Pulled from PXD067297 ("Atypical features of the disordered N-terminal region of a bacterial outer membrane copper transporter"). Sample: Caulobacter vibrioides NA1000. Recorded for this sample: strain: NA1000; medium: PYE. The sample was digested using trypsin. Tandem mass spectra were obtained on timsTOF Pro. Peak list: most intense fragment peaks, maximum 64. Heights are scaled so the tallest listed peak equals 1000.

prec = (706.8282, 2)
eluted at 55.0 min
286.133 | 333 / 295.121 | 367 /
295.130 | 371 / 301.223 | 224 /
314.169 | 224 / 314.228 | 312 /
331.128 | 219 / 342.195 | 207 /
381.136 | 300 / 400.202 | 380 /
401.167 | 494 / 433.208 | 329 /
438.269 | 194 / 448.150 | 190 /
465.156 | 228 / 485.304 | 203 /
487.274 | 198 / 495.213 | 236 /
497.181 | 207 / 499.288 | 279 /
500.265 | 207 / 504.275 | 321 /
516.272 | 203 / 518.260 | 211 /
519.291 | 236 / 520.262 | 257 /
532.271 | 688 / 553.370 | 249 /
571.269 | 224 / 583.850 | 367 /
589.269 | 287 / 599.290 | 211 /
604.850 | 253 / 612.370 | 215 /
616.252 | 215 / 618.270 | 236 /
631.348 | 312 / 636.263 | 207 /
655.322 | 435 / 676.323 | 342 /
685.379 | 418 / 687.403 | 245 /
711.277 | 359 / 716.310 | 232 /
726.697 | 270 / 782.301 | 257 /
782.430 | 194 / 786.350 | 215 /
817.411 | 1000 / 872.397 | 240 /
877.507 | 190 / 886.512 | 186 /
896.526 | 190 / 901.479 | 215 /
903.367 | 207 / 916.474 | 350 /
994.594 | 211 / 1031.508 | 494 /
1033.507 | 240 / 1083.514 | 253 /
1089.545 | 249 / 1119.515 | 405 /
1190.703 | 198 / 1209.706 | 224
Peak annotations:
y2 +FE	295.13
y4 +DS	497.18
y6 +DV	711.28
b5	532.27
b6 +V	631.35
b8 +AD	817.41
b9 +V	916.47
b10 +D	1031.51
int(DVAD)	401.17
int(FGLD)	433.21
Hits:
* VFGLDVADVDSFE, probability 0.99
Formula: C64H93N13O23; Intensity explained: 25%; Backbone bonds with an ion: 7 of 12; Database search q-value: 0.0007; Specificity: one end was not made by the enzyme